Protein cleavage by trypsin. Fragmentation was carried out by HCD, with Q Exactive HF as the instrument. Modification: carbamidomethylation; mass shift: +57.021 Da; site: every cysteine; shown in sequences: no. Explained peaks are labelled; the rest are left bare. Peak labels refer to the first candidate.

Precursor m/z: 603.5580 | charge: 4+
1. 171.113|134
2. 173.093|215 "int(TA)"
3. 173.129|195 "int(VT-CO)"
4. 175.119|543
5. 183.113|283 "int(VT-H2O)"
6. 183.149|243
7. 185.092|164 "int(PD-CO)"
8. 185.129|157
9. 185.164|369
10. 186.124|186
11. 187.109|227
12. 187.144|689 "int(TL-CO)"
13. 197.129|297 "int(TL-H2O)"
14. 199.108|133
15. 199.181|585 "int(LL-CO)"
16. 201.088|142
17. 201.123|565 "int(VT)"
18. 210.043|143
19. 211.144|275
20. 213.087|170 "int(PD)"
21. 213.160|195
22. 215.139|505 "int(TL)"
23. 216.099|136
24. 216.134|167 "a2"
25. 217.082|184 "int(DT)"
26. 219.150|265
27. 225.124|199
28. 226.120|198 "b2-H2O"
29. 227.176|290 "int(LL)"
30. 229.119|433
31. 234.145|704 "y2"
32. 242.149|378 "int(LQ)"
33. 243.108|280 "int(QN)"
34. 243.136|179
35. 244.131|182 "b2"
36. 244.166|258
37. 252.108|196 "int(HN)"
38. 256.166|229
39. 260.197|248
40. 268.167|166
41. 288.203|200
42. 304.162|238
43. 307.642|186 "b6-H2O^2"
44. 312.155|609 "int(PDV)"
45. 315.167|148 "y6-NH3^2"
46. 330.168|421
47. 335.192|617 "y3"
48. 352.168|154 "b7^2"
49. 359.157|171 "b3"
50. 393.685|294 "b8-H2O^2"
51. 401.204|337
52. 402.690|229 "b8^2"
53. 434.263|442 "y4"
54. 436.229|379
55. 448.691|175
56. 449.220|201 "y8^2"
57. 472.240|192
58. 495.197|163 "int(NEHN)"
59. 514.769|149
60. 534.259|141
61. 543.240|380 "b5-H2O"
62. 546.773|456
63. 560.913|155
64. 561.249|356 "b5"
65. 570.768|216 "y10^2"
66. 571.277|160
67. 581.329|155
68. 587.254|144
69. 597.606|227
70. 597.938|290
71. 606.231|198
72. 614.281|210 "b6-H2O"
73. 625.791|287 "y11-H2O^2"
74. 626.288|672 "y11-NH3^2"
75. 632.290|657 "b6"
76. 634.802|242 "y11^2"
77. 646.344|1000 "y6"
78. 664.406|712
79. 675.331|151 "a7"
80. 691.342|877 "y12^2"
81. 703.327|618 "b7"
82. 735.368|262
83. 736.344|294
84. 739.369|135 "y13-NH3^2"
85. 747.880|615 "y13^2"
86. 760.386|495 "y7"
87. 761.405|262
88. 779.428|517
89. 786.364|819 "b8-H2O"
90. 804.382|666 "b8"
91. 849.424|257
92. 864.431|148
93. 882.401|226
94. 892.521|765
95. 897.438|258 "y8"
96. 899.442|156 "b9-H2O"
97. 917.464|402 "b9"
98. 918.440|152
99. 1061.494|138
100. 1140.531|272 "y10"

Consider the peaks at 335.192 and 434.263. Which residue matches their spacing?
The difference is 99.071, which corresponds to valine (V), residue mass 99.068.

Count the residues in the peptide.
Peptide length = 22 residues.

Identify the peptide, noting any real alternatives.
KDDTTAATLLLQNEHNPDVTSK (firm, 99%)

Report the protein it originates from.
AO13 ankyrin (unc-44, Q17343, Caenorhabditis elegans), residues 204 to 225.